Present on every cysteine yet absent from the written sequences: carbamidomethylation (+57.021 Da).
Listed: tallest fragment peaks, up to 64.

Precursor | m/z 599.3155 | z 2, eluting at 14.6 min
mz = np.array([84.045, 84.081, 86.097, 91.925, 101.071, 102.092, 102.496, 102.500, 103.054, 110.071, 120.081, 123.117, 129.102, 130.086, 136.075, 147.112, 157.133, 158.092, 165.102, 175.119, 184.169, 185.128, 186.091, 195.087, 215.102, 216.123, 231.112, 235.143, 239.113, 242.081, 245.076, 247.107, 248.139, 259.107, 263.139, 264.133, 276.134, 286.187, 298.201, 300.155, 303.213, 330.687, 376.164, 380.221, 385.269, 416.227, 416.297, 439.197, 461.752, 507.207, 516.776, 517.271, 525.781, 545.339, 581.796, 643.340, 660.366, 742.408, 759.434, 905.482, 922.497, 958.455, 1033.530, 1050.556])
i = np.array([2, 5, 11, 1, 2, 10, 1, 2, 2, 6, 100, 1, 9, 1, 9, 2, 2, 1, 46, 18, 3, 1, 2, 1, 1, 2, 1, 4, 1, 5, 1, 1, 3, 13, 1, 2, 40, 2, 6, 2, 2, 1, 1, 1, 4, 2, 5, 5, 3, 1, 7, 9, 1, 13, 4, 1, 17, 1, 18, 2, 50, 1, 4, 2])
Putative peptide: FQYVDELKR
Conf.: high, 99%
Elemental formula: C55H84N14O16; Theoretical neutral mass: 1196.6190 Da; Precursor mass error: -2.1 ppm; Intensity explained: 74%; Observed mass: 1196.616 Da; Order not shown by the fragments: none
Identified fragments: 84.045 imm E-H2O; 84.081 imm K-NH3; 86.097 imm L/I; 101.071 imm Q; 120.081 imm F; 136.075 imm Y; 158.092 y1-NH3; 175.119 y1; 215.102 internal-VD; 235.143 internal-YV-CO; 245.076 internal-DE; 248.139 a2; 259.107 b2-NH3; 263.139 internal-YV; 276.134 b2; 286.187 y2-NH3; 303.213 y2; 330.687 y5++; 380.221 y6++; 416.297 y3; 439.197 b3; 461.752 y7++; 507.207 internal-YVDE; 516.776 y8-H2O++; 517.271 y8-NH3++; 525.781 y8++; 545.339 y4; 643.340 y5-NH3; 660.366 y5; 742.408 y6-NH3; 759.434 y6; 922.497 y7; 1033.530 y8-NH3; 1050.556 y8

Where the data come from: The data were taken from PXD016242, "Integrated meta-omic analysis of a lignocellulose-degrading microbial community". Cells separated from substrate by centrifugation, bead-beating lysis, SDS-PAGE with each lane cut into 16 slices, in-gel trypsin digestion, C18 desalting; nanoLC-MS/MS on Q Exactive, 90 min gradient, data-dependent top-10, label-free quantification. Experimental condition: organism: SEM1b microbial consortium (Ruminiclostridium thermocellum, Coprothermobacter proteolyticus, Methanothermobacter thermautotrophicus and others); material: cells from culture; medium: spruce cellulose medium; time: 18 h. The proteins underwent trypsin digestion. Note that the data were acquired on Q Exactive with HCD fragmentation.